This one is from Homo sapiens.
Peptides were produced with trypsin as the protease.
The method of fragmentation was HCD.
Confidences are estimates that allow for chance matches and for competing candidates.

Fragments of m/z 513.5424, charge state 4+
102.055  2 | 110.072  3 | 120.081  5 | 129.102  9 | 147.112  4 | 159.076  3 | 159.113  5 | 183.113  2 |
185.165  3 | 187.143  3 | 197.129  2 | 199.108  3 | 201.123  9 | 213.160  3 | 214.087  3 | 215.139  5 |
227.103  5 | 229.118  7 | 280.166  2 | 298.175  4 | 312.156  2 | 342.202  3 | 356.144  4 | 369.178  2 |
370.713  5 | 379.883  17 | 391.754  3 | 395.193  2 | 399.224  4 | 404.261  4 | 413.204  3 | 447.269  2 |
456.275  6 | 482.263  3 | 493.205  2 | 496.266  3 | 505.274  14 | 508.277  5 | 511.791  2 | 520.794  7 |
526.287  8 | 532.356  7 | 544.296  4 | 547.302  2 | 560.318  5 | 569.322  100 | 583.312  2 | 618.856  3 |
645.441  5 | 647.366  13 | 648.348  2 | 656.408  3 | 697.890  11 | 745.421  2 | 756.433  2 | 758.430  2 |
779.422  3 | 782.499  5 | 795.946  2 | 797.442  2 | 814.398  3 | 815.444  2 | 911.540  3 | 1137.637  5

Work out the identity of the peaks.
147.112 [y1], 404.261 [y3], 532.356 [y4], 645.441 [y5], 782.499 [y6], 391.754 [y6++], 911.540 [y7], 456.275 [y7++], 520.794 [y8++], 1137.637 [y9], 569.322 [y9++], 379.883 [y9+++], 618.856 [y10++], 647.366 [y11++], 697.890 [y12++], 229.118 [b2], 342.202 [b3], 544.296 [b5], 758.430 [b7], 815.444 [b8], 129.102 [y1-H2O], 447.269 [y7-H2O++], 511.791 [y8-H2O++], 560.318 [y9-H2O++], 745.421 [y13-H2O++], 795.946 [y14-H2O++], 526.287 [b5-H2O], 797.442 [b8-H2O], 201.123 [a2], 159.076 [int. TG], 187.143 [int. IT-CO], 197.129 [int. VP], 199.108 [int. PE-CO], 215.139 [int. IT], 227.103 [int. PE], 356.144 [int. PEE], 493.205 [int. PEEH], 102.055 [immonium E], 110.072 [immonium H]

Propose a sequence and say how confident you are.
* LDITTLTGVPEEHIKTRK (99%)

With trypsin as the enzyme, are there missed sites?
2 skipped, after K15 and R17.

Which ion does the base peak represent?
The m/z 569.322 peak is y9++, meaning the last 9 residues (PEEHIKTRK), charge 2+.

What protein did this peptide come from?
NADH dehydrogenase [ubiquinone] iron-sulfur protein 4, mitochondrial (NDUFS4, O43181), residues 59 to 76.